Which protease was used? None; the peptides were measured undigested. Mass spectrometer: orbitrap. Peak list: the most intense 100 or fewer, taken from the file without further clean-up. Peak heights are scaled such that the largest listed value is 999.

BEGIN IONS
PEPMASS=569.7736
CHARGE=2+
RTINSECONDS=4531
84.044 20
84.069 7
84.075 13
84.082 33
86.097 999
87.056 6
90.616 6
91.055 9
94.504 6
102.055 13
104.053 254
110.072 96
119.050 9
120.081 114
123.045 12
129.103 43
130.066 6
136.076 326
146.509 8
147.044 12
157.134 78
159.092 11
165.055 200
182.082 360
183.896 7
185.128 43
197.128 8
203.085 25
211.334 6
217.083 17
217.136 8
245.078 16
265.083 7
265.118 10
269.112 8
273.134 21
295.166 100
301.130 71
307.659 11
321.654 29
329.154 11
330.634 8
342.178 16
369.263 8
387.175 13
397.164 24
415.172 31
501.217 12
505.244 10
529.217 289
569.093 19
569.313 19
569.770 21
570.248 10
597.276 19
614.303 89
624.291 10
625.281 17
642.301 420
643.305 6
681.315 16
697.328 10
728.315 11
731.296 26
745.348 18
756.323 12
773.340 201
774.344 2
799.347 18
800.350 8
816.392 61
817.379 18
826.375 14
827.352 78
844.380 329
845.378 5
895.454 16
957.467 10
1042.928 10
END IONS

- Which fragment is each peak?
  86.097 -> immonium L/I, 87.056 -> immonium N, 104.053 -> immonium M, 110.072 -> immonium H, 136.076 -> immonium Y, 157.134 -> internal-AL-CO, 182.082 -> y1, 185.128 -> internal-AL, 203.085 -> internal-MA, 273.134 -> a2, 295.166 -> y2, 301.130 -> b2, 321.654 -> b5++, 342.178 -> internal-NNI, 387.175 -> b6++, 397.164 -> b3-H2O, 415.172 -> b3, 505.244 -> internal-YNNI, 529.217 -> b4, 569.770 -> p++, 614.303 -> a5, 624.291 -> b5-H2O, 625.281 -> b5-NH3, 642.301 -> b5, 643.305 -> b5 13C, 745.348 -> a6, 773.340 -> b6, 774.344 -> b6 13C, 826.375 -> b7-H2O, 827.352 -> b7-NH3, 844.380 -> b7, 845.378 -> b7 13C, 957.467 -> b8

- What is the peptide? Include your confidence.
  HYNNIMALY (almost certain)

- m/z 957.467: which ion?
  Peak at m/z 957.467, assigned b8: the first 8 residues (HYNNIMAL), charge 1+.

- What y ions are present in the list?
  y1 and y2.

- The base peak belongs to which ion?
  For m/z 86.097, the assignment is immonium L/I: the immonium ion of leucine or isoleucine.

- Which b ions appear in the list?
  b2, b3, b4, b5, b6, b7 and b8.